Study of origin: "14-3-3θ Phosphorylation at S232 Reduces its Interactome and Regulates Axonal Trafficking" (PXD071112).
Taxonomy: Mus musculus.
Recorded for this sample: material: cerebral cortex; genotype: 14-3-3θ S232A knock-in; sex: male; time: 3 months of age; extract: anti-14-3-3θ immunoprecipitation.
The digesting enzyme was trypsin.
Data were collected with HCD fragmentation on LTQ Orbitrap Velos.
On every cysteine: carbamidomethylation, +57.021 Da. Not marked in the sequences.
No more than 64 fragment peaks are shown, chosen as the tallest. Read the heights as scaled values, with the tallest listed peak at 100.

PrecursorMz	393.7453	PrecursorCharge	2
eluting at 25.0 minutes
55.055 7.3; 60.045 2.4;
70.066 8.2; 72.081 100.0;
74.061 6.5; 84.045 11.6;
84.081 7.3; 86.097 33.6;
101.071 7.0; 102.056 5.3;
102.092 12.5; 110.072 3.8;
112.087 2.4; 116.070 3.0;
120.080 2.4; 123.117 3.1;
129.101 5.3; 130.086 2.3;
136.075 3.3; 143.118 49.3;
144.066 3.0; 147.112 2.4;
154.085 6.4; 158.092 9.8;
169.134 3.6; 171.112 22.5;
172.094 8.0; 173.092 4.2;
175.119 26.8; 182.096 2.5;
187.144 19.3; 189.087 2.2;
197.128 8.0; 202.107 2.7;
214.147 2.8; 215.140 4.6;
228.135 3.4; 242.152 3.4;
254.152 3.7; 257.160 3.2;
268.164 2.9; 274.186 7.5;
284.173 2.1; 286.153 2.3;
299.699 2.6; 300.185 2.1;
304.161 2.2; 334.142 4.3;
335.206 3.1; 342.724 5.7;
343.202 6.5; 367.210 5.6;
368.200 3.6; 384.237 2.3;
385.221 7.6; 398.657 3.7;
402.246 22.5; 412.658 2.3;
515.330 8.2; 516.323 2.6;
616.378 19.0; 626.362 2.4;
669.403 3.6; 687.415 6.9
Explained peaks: none
Leading candidate: not identified